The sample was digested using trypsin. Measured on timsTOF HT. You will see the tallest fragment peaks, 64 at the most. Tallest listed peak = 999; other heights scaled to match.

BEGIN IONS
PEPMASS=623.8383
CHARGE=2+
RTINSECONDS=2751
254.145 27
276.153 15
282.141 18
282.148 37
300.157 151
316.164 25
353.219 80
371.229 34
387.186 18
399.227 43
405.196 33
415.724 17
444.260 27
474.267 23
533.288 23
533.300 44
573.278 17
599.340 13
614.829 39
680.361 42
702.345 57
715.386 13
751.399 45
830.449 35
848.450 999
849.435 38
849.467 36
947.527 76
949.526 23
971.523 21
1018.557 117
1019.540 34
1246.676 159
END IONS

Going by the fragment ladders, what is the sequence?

Precursor m/z 623.8383 at 2+ works out to 1245.662 Da neutral mass.

The y series goes from the C-terminus, and its starting value is water plus a proton (19.018):
y2 276.153: +257.135 = maybe A + W, or E + K, or R + T; order not shown
y3 405.196: +129.043 = E
y4 533.288: +128.092 = K
y5 680.361: +147.073 = F
y6 751.399: +71.038 = A
y7 848.450: +97.051 = P
y8 947.527: +99.077 = V
y9 1018.557: +71.030 = A
Last y -> MH+ (whole peptide): 228.11 = maybe D + L/I, or E + V, or M + P; order not shown

Series: b; read from: N-terminus; start: a proton (1.007):
b? 300.157: +299.150 = maybe L/I + W; order not shown
b? 399.227: +99.070 = V
b? 971.523: +572.296 = an unread stretch
Difference between MH+ less water and the last b ion: 257.14 = maybe A + W, or E + K, or R + T; order not shown

Together the steps give <228.11>AVPAFKE<257.135>, with each open stretch written as its mass.

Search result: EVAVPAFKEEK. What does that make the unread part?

EV accounts for the 228.11 gap (calc. 228.111).
EK accounts for the 257.135 gap (calc. 257.138).
Its calculated mass is 1245.661 Da, and the precursor gives 1245.662.

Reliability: 0.99
Peak assignments: y2 = 276.153 | b3-H2O = 282.148 | b3 = 300.157 | int PAF = 316.164 | a4 = 371.229 | y3-H2O = 387.186 | b4 = 399.227 | y3 = 405.196 | y7-H2O++ = 415.724 | int PAFK = 444.260 | y8++ = 474.267 | y4 = 533.288 | prec-H2O++ = 614.829 | y5 = 680.361 | int PAFKEE = 702.345 | y6 = 751.399 | y7-H2O = 830.449 | y7 = 848.450 | y8 = 947.527 | b9 = 971.523 | y9 = 1018.557 | prec = 1246.676